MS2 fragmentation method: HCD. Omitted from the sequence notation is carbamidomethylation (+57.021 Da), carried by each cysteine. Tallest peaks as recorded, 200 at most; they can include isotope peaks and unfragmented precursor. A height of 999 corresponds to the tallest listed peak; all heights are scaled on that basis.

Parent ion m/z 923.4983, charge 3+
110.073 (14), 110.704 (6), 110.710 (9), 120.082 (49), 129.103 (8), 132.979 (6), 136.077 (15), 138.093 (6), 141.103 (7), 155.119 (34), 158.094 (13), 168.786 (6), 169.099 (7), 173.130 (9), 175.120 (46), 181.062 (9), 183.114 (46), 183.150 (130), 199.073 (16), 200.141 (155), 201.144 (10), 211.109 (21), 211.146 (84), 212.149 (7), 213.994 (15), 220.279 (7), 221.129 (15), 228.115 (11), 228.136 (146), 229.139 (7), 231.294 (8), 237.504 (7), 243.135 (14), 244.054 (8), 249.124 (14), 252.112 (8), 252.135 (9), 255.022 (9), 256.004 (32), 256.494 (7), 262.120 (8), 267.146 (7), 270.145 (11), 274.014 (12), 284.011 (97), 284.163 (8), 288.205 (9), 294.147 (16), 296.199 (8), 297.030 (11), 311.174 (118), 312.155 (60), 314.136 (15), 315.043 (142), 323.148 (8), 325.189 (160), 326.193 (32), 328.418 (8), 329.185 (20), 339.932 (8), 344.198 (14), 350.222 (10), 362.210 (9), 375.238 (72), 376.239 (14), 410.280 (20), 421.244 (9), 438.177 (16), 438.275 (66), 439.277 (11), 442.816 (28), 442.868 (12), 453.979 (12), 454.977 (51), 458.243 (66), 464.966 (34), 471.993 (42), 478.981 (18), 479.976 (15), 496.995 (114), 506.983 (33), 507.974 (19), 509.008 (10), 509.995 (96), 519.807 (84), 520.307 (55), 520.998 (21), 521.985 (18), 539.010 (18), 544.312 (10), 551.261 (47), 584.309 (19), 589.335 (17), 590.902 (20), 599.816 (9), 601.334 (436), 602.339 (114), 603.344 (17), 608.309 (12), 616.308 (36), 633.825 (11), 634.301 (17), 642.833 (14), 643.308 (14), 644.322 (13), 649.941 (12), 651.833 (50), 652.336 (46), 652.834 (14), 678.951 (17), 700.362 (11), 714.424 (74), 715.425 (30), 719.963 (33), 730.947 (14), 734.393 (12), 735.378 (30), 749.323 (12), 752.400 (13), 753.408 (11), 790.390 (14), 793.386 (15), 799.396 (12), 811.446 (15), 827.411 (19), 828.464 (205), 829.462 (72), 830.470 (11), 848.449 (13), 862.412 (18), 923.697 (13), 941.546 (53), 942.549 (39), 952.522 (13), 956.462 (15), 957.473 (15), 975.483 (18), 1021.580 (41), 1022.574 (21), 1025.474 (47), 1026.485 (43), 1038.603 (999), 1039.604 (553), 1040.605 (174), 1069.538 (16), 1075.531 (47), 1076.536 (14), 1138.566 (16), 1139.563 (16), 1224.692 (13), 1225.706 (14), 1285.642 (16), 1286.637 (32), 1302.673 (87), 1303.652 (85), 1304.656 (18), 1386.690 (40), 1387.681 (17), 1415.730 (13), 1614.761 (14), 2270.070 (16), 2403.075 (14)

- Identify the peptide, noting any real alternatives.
  NLTFLYLDHNALESVPLNLPESLR (99%)

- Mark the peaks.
  1038.60: y(9), 1039.60: y(9) iso1, 601.33: y(5), 828.46: y(7), 1040.61: y(9) iso2, 325.19: int PLN, 200.14: a(2), 228.14: b(2), 183.15: int PL-CO, 311.17: b(3)-H2O, 602.34: y(5) iso1, 1302.67: b(11), 211.15: int PL, 519.81: y(9)++, 714.42: y(6), 375.24: y(3), 829.46: y(7) iso1, 438.28: int PLNL, 458.24: b(4)-H2O, 312.16: b(3)-NH3, 520.31: y(9)++ iso1, 941.55: y(8), 651.83: b(11)++, 120.08: immonium F, 652.34: b(11)++ iso1, 175.12: y(1), 1021.58: y(9)-NH3, 942.55: y(8) iso1, 616.31: b(10)++, 326.19: int PLN iso1, 735.38: b(6)-NH3, 715.43: y(6) iso1, 211.11: b(2)-NH3, 329.19: b(3), 584.31: y(5)-NH3, 603.34: y(5) iso2, 589.34: b(5), 1285.64: b(11)-NH3, 438.18: int DHNA, 221.13: int TF-CO, 136.08: immonium Y, 314.14: int PES, 811.45: y(7)-NH3, 643.31: b(11)-NH3++, 1614.76: b(14)-NH3, 344.20: int LTF-H2O, 376.24: y(3) iso1, 1225.71: y(11) iso1, 249.12: int TF, 243.14: int LE, 642.83: b(11)-H2O++, 652.83: b(11)++ iso2, 110.07: immonium H, 1224.69: y(11), 158.09: y(1)-NH3, 952.52: y(17)++, 848.45: b(7)-NH3, 1415.73: b(12), 752.40: b(6), 734.39: b(6)-H2O, 830.47: y(7) iso2, 753.41: b(6) iso1, 439.28: int PLNL iso1, 201.14: a(2) iso1, 362.21: int LTF, 288.21: y(2), 284.16: int SVP, 323.15: int HNA, 252.11: int HN, 229.14: b(2) iso1, 212.15: int PL iso1

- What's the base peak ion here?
  m/z 1038.603 is labelled y(9), which refers to the last 9 residues (PLNLPESLR), charge 1+.

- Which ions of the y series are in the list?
  y1, y2, y3, y5, y6, y7, y8, y9, y11 and y17.

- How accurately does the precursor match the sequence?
  Theoretical m/z 923.4921; mass error +6.7 ppm.

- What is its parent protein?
  Mimecan (OGN, P20774), residues 214 to 237.